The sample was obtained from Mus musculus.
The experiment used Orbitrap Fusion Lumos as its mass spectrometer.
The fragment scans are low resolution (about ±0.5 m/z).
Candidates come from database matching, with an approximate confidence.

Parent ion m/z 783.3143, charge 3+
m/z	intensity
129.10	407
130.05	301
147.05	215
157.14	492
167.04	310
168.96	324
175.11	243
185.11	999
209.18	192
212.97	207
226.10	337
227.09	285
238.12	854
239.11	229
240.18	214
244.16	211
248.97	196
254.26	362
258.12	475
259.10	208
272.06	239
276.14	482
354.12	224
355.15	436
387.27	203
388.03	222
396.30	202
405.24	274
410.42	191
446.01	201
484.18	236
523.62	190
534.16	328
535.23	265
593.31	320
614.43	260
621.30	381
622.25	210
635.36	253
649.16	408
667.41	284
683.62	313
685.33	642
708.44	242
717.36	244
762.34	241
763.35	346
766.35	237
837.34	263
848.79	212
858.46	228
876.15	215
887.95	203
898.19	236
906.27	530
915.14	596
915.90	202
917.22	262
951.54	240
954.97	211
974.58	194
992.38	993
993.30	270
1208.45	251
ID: SPS(+79.97)PAPQEEHSEPEMTEEEK
P(correct): 0.65
Not ruled out: SPSPAPQEEHS(+79.97)EPEMTEEEK (confidence 0.30)
From protein: Arginine/serine-rich protein PNISR (Pnisr, A2AJT4)
Organism: Mus musculus
Peak identities for the first candidate: 129.10 y1-H2O; 147.05 y1; 157.14 a2; 167.04 b2-H2O; 185.11 b2; 276.14 y2; 387.27 y3-H2O; 405.24 y3; 534.16 y4; 614.43 b11(2+); 635.36 y5; 766.35 y6; 848.79 b15-NH3(2+) or b15-H2O(2+); 915.14 y15(2+); 992.38 y8; 993.30 y8 iso1; 1208.45 y10